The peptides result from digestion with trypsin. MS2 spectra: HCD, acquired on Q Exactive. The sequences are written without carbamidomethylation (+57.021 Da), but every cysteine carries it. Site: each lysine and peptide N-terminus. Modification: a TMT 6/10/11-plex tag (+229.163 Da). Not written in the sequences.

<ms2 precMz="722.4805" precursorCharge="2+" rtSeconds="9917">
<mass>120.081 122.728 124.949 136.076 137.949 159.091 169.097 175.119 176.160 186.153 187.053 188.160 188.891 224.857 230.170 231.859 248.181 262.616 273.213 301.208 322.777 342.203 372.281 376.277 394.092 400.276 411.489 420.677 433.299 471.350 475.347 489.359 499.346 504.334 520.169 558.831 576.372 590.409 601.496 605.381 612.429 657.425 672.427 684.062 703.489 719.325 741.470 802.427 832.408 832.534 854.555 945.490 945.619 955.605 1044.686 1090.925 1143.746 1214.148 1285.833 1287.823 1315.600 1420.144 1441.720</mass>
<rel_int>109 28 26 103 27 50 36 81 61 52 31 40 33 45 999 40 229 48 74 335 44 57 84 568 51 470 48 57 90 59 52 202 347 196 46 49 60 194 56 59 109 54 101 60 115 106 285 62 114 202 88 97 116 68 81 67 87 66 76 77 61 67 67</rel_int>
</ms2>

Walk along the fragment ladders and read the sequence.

The precursor has m/z 722.4805 and charge 2+, which gives a neutral mass of 1442.946 Da.

y ions read from the C-terminal end; the starting point is water plus a proton (19.018):
y1 376.277: +357.259 = K(+229.16)
y2 489.359: +113.082 = L/I
y3 590.409: +101.050 = T
y4 703.489: +113.080 = L/I
y5 832.534: +129.045 = E
y6 945.619: +113.085 = L/I
y7 1044.686: +99.067 = V
y8 1143.746: +99.060 = V
What remains between the final y ion and the whole peptide (MH+)? 300.21 = A with the terminal +229.16

The b-ion series, read from the N-terminus, with a start of 1.007 (one proton):
b1 301.208: +300.201 = A with the terminal +229.16
b2 400.276: +99.068 = V
b3 499.346: +99.070 = V
b4 612.429: +113.083 = L/I
b5 741.470: +129.041 = E
b6 854.555: +113.085 = L/I
b7 955.605: +101.050 = T
Between the last b ion and the whole peptide (MH+ - H2O): 470.34 = possibly K(+229.16) + L/I (order not shown)

The matched peptide is AVVLELTLK, calculated mass 1442.948 Da. Caveat: nothing in these steps tells L from I.

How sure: confident
Peaks accounted for:
| m/z | ion |
|---|---|
| 230.17 | tag ion |
| 273.21 | a1 |
| 301.21 | b1 |
| 342.20 | internal VLE |
| 372.28 | a2 |
| 376.28 | y1 |
| 400.28 | b2 |
| 471.35 | a3 |
| 489.36 | y2 |
| 499.35 | b3 |
| 590.41 | y3 |
| 612.43 | b4 |
| 703.49 | y4 |
| 741.47 | b5 |
| 832.53 | y5 |
| 854.56 | b6 |
| 945.62 | y6 |
| 955.61 | b7 |
| 1044.69 | y7 |
| 1143.75 | y8 |